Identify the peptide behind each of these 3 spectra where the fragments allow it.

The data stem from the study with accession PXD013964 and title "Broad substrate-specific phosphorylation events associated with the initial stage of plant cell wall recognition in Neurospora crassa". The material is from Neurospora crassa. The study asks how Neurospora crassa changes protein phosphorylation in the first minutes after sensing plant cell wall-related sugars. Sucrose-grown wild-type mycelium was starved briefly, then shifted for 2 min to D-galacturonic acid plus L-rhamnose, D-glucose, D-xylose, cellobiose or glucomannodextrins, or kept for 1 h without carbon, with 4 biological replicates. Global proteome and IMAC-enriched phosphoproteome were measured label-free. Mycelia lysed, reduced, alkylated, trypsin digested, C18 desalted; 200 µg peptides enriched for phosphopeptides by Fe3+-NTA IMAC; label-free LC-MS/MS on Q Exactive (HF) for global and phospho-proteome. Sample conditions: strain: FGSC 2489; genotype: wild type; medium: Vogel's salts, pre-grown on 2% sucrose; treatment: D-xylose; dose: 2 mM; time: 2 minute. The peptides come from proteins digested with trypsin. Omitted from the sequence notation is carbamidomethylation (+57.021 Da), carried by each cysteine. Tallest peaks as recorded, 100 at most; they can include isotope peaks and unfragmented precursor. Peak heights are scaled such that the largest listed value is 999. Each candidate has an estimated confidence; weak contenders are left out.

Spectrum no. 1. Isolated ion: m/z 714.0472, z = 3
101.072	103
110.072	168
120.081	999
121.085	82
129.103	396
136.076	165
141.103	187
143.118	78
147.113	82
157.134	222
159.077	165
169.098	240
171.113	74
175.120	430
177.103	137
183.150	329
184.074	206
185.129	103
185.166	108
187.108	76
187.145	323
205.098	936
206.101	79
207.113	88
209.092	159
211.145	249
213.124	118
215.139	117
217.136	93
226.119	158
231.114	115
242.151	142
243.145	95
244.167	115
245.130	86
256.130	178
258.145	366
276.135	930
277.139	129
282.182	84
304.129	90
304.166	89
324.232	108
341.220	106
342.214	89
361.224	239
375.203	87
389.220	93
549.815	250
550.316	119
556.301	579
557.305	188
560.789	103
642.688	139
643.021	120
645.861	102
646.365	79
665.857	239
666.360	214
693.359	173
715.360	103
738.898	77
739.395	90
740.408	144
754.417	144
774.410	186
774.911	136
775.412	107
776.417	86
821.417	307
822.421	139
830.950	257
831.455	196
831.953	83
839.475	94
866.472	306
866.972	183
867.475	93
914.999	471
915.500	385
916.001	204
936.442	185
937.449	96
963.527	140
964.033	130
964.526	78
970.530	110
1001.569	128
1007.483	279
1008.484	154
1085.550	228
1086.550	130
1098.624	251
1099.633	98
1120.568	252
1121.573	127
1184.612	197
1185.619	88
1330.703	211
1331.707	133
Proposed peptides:
  FGAIVSSFPILADQHPFHR selected as M+1 [0.99]
Chemical formula: C101H147N27O25
Calculated mass: 2138.1061 Da
From protein: Nucleolar GTP-binding protein 1 (NCU05289, Q7S908)
Position in protein: 59-77
Precursor neutral mass: 2139.120 Da (M+1 peak)
Stretches of unproven order: F1-G2, V5-S7, P9-I10, P16-H18
Identified fragments:
m/z 120.081: imm(F)
m/z 205.098: b2
m/z 276.135: b3
m/z 556.301: y4
m/z 175.120: y1
m/z 821.417: y6
m/z 1007.483: y8
m/z 1120.568: y9
m/z 665.857: y11++
m/z 361.224: a4
m/z 666.360: y11++ isotope
m/z 1330.703: y11
m/z 557.305: y4 isotope
m/z 936.442: y7
m/z 693.359: y5
m/z 110.072: imm(H)
m/z 1008.484: y8 isotope
m/z 242.151: GAI internal
m/z 822.421: y6 isotope
m/z 177.103: a2
m/z 1331.707: y11 isotope
m/z 277.139: b3 isotope
m/z 1121.573: y9 isotope
m/z 324.232: PIL internal
m/z 341.220: GAIV internal
m/z 101.072: imm(Q)
m/z 560.789: y9++
m/z 937.449: y7 isotope
m/z 389.220: b4
m/z 739.395: y12++
m/z 121.085: imm(F) isotope
m/z 206.101: b2 isotope

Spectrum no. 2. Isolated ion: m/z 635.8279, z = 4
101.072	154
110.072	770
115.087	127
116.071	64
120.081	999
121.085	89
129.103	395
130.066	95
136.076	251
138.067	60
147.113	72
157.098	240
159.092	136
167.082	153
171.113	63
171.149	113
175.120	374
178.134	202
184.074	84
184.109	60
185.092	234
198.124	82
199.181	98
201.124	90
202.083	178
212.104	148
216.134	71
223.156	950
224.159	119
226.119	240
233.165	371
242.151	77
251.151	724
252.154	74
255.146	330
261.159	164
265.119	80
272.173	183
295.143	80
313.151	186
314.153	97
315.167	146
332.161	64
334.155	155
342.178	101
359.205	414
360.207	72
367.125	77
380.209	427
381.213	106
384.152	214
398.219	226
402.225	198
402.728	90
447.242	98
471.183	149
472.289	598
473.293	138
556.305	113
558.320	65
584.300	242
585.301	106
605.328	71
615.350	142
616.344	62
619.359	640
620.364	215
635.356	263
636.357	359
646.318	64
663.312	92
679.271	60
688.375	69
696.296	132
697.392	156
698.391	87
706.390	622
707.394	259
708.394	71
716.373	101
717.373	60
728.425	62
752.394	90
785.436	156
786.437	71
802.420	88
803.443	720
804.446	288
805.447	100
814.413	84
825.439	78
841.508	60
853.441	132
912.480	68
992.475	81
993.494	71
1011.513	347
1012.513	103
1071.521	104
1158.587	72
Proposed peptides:
  HIFWLQSKPQSPN[Deamidated]GDPSFLSPR selected as M+1 [0.45]
  HIFWLQSKPQSPNGDPSFLSPR selected as M+2 [0.40]
The extra dalton could be deamidation or an isotope peak.
From protein: Pru domain-containing protein (NCU02634, V5IQU7)
Position in protein: 101-122
Precursor neutral mass: 2539.282 Da (M+1 peak)
Identified fragments, assuming the first:
m/z 120.081: imm(F)
m/z 223.156: a2
m/z 110.072: imm(H)
m/z 251.151: b2
m/z 803.443: y7
m/z 619.359: y5
m/z 706.390: y6
m/z 472.289: y4
m/z 380.209: b3-H2O
m/z 359.205: y3
m/z 175.120: y1
m/z 233.165: IF-CO internal
m/z 255.146: y2-NH3
m/z 804.446: y7 isotope
m/z 707.394: y6 isotope
m/z 584.300: b4
m/z 226.119: PQ internal
m/z 157.098: SP-CO internal
m/z 185.092: SP internal
m/z 398.219: b3
m/z 620.364: y5 isotope
m/z 402.225: y7++
m/z 313.151: PQS internal
m/z 272.173: y2
m/z 261.159: IF internal
m/z 785.436: y7-H2O
m/z 334.155: FW internal
m/z 101.072: imm(Q)
m/z 167.082: SP-H2O internal
m/z 473.293: y4 isotope
m/z 159.092: imm(W)
m/z 224.159: a2 isotope
m/z 556.305: a4
m/z 585.301: b4 isotope
m/z 381.213: b3-H2O isotope
m/z 342.178: y3-NH3
m/z 805.447: y7 2nd isotope
m/z 447.242: IFW internal
m/z 314.153: PSF-H2O internal
m/z 402.728: y7++ isotope
m/z 201.124: LS internal
m/z 121.085: imm(F) isotope
m/z 814.413: y15++
m/z 198.124: PQ-CO internal
m/z 295.143: PQS-H2O internal
m/z 825.439: b6
m/z 242.151: LQ internal
m/z 252.154: b2 isotope
m/z 360.207: y3 isotope
m/z 708.394: y6 2nd isotope
m/z 786.437: y7-H2O isotope
m/z 216.134: SK internal
m/z 688.375: y6-H2O
m/z 912.480: b7
m/z 332.161: PSF internal

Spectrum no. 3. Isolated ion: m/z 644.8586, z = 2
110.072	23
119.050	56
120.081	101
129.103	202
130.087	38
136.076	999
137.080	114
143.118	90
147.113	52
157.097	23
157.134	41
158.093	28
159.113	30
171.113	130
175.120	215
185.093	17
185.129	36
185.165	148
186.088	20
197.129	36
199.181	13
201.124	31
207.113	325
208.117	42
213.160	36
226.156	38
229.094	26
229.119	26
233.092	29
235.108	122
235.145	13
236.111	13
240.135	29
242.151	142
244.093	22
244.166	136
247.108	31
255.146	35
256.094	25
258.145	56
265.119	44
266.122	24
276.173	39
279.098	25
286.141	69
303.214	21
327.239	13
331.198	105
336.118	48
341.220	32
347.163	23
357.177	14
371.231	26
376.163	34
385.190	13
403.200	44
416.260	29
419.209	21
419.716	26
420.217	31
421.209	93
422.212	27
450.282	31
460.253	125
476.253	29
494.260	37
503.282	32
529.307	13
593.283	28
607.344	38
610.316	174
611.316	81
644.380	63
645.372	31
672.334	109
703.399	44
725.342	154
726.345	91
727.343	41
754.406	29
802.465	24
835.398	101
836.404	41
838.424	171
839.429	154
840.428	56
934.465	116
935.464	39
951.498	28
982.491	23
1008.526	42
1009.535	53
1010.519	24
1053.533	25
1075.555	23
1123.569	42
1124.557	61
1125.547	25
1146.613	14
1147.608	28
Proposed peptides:
  VIDSAVSIDQLK selected as M+1 [0.65]
Precursor neutral mass: 1287.703 Da (M+1 peak)
Identified fragments:
m/z 129.103: y1-H2O
m/z 185.165: a2
m/z 147.113: y1
m/z 703.399: y6
m/z 130.087: y1-NH3
m/z 213.160: b2
m/z 503.282: y4
m/z 371.231: y3-NH3
m/z 1010.519: b10-H2O
m/z 802.465: y7
m/z 1075.555: y10